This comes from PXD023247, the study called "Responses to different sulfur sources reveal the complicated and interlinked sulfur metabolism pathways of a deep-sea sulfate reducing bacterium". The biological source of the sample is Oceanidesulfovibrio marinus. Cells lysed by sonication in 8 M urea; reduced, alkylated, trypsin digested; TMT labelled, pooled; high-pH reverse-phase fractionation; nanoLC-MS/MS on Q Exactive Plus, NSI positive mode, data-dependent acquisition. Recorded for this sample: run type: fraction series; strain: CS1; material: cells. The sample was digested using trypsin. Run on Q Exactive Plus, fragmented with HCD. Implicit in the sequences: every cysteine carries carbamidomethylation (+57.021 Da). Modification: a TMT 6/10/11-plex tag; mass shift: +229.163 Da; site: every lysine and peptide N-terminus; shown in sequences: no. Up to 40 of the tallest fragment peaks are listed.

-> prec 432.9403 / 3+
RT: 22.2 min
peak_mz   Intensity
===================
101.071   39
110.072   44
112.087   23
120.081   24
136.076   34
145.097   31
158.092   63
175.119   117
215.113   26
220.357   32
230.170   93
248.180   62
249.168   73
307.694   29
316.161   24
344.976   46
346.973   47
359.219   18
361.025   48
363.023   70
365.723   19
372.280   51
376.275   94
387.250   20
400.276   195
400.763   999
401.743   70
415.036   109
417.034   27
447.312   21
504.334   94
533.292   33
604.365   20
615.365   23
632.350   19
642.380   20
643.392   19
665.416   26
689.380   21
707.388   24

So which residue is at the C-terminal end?
That is lysine (K).

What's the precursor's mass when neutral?
Computed: 1295.799 Da. Method: (m/z − 1.00728) × 3.

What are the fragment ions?
376.275 -> y1 +K | 447.312 -> y2 +A | 504.334 -> y3 +G | 400.276 -> b2 +GL | 665.416 -> b5 +PPA | 615.365 -> y4-NH3 | 372.280 -> a2 | 101.071 -> imm. Q | 230.170 -> whole tag

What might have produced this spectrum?
1) GLPPAQGAK (0.99)

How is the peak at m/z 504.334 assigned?
The m/z 504.334 peak is y3, meaning the last 3 residues (GAK), charge 1+.

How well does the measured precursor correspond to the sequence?
We calculate m/z 432.9395, so the error is +1.8 ppm.

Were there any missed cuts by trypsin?
None.